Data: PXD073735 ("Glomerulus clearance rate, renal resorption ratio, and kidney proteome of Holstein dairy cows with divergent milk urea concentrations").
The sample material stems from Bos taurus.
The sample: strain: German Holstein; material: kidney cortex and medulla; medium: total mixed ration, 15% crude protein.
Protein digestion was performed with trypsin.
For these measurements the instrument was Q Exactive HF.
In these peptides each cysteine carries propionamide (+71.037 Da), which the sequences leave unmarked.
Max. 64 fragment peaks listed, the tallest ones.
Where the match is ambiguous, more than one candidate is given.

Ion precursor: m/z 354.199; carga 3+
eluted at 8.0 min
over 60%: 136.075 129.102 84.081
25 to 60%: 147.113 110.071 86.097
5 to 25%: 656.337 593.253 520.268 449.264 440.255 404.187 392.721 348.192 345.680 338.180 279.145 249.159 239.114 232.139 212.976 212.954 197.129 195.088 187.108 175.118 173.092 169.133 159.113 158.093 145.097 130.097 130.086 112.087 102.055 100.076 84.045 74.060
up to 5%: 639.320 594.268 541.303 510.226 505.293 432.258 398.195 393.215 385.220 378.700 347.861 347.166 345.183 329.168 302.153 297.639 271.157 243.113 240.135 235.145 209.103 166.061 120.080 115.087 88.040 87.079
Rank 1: YLKDHEKK
Confidence: 98%
Mods: none; Explained intensity: 69%; From protein: Mitochondrial adenyl nucleotide antiporter SLC25A24 (SLC25A24, A5PJZ1); Protein positions: 83-90; Precursor neutral mass: 1059.575 Da
Fragment matches:
mz,ion
74.060,y1++
84.045,imm. E-H2O
84.081,imm. K-NH3
86.097,imm. L/I
88.040,imm. D
102.055,imm. E
110.071,imm. H
129.102,y1-H2O
130.086,y1-NH3
136.075,imm. Y
147.113,y1
249.159,a2
271.157,y4++
329.168,b5++
348.192,parent-H2O+++
392.721,y6++
440.255,y7-H2O++
449.264,y7++
510.226,int(KDHE)
520.268,b4
541.303,y4
639.320,b5-H2O
656.337,y5